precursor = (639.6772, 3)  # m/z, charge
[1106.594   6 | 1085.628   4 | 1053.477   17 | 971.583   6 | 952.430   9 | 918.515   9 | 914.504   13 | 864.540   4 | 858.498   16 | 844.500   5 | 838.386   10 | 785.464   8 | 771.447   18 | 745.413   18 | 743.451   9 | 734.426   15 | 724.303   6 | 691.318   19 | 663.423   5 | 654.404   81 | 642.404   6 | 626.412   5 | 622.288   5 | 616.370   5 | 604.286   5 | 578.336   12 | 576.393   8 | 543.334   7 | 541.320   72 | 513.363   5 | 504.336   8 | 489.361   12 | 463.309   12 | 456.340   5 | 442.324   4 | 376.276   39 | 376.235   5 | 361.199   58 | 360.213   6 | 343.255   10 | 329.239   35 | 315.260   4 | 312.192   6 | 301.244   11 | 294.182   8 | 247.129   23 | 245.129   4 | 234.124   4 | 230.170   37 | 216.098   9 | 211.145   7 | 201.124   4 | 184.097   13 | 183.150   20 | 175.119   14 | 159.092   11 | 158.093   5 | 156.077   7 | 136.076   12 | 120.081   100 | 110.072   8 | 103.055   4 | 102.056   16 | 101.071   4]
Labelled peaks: 175.119: y1 +R; 361.199: y2 +W; 604.286: y4 +QD; 691.318: y5 +S; 838.386: y6 +F; 952.430: y7 +N; 1053.477: y8 +T; 329.239: b1 +(tmt)-V; 541.320: b3 +PD; 654.404: b4 +L; 864.540: b6 +PI; 158.093: y1-NH3; 301.244: a1; 626.412: a4; 183.150: int LP-CO; 211.145: int LP; 216.098: int TN; 294.182: int PIT-H2O; 312.192: int PIT; 101.071: imm. Q; 120.081: imm. F; 159.092: imm. W; 230.170: cleaved tag
First choice: (tmt)-VPDLPITNFSQDWR, 99%
Modifications: a TMT 6/10/11-plex tag on the N-terminus; Bonds covered: 10 of 13; Protein: Filamin B (FLNB, A0A669C9V6)

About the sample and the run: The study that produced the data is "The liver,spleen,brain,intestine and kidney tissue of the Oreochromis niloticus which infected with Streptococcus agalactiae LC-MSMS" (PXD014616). The material is from Oreochromis niloticus niloticus. The proteins underwent trypsin digestion. The measurements used Q Exactive as the mass spectrometer and HCD for fragmentation.